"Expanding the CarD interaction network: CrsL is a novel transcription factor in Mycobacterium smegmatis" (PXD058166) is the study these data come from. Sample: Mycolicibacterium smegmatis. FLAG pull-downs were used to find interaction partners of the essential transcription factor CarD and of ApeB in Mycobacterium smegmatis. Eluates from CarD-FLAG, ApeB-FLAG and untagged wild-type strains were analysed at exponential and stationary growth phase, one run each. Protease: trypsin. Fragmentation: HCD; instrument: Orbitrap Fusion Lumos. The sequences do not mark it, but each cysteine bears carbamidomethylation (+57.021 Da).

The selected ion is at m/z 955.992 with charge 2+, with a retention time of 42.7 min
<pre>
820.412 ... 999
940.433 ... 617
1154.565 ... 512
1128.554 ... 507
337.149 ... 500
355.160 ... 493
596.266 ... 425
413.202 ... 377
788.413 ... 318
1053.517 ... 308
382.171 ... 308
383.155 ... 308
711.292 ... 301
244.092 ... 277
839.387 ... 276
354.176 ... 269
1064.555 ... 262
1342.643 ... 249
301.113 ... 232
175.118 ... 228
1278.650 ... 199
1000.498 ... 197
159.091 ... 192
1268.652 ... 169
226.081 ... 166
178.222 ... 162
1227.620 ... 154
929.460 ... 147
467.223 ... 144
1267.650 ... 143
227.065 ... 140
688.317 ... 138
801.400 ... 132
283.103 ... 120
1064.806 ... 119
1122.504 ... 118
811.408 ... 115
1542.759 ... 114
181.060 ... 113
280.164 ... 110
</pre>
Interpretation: TGIPTVDVGAAQLAM(ox)HSAR (near certain, 99%)
Modifications: oxidation on M15; Explained intensity: 42%; Cleavages seen: 10 of 18; From protein: Probable M18 family aminopeptidase 2 (apeB, I7FLC6); Protein positions: 381-399; Neutral mass: 1909.969 Da; Residues the ladder does not order: T1-I3, T5-V6, G9-A10, A14-A18
Fragment assignments: 175.12 = y1 +R, 688.32 = y6, 801.40 = y7 +L, 929.46 = y8 +Q, 1000.50 = y9 +A, 1128.55 = y11 +GA, 1227.62 = y12 +V, 1342.64 = y13 +D, 1542.76 = y15 +TV, 820.41 = y16(2+) +P, 1053.52 = y10-H2O, 1064.56 = y11-CH4SO, 1278.65 = y13-CH4SO, 788.41 = y16-CH4SO(2+), 811.41 = y16-H2O(2+), 413.20 = int. PTVD